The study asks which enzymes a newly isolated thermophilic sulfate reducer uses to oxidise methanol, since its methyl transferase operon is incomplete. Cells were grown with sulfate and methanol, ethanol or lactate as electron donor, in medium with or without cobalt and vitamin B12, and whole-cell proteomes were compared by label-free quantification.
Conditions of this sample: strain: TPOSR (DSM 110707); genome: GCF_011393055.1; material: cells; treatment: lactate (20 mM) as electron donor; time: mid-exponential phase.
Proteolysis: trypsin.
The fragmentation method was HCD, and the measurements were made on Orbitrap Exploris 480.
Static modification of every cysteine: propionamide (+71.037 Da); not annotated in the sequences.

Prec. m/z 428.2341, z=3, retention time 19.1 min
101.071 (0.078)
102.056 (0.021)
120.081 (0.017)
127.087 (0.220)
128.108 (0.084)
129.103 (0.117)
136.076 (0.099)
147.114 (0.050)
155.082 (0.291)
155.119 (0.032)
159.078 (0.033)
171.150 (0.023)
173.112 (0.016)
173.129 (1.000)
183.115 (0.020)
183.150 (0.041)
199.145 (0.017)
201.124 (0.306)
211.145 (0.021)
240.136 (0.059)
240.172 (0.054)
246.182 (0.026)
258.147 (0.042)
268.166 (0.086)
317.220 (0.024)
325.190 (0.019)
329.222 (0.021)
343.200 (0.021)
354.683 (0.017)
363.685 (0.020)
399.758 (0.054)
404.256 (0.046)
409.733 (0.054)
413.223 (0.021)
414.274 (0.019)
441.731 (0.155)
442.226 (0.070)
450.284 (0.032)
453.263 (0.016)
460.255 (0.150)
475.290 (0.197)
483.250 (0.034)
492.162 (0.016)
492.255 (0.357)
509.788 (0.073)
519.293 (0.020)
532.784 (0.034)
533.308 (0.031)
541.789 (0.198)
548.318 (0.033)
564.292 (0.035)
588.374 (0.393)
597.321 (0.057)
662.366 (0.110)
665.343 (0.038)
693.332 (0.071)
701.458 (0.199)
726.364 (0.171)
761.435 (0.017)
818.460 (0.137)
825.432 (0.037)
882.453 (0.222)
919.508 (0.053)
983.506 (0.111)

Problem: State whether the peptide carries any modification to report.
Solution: Yes, record oxidation on M8.

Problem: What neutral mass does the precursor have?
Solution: The m/z less the proton mass (1.00728), all multiplied by 3, is 1281.680 Da.

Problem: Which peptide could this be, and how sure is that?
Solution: TVVTGVEM[+15.9949]FRK (99%)

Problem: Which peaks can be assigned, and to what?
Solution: 102.056 = Imm-E | 120.081 = Imm-F | 129.103 = y1-H2O | 147.114 = y1 | 159.078 = internal TG | 171.150 = internal VV-CO | 173.129 = a2 | 183.115 = b2-H2O | 199.145 = internal VV | 201.124 = b2 | 240.136 = internal VTG-H2O | 258.147 = internal VTG | 354.683 = y5-H2O++ | 363.685 = y5++ | 409.733 = y7-CH4SO++ | 413.223 = y6++ | 441.731 = y7++ | 450.284 = y3 | 460.255 = y8-CH4SO++ | 483.250 = y8-H2O++ | 492.255 = y8++ | 509.788 = y9-CH4SO++ | 532.784 = y9-H2O++ | 541.789 = y9++ | 597.321 = y4 | 662.366 = y5-CH4SO | 726.364 = y5 | 761.435 = y6-CH4SO | 818.460 = y7-CH4SO | 825.432 = y6 | 882.453 = y7 | 919.508 = y8-CH4SO | 983.506 = y8
Probable second peptide in the scan: GPILASAVK, charge 2, m/z 428.27; its peaks: 155.082 = b2 | 246.182 = y2 | 268.166 = b3 | 317.220 = y3 | 475.290 = y5 | 588.374 = y6 | 701.458 = y7